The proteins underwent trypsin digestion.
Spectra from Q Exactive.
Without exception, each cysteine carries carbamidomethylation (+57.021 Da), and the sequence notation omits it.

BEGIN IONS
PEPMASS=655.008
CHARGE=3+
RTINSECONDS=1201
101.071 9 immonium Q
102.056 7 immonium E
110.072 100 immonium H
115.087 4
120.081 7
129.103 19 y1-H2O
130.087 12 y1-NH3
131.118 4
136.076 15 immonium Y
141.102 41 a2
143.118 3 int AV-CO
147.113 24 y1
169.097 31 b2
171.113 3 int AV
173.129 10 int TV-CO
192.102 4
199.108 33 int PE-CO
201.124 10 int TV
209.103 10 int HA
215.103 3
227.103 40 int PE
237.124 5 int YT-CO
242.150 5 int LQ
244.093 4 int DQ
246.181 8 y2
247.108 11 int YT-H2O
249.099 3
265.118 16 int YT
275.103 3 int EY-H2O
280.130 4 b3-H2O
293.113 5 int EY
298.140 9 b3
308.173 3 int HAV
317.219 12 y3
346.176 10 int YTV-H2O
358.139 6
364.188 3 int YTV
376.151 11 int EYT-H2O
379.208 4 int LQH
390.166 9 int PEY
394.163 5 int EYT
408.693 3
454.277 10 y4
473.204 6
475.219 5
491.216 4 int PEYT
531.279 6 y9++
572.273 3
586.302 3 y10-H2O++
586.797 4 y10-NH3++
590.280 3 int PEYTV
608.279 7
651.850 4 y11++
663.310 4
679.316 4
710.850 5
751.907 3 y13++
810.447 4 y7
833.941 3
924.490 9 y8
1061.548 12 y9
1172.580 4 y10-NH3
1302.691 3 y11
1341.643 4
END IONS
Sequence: APEYTVLQHNDQLHAVK - near certain
Mods: none
Calculated mass: 1961.9959 Da
Intensity explained: 88%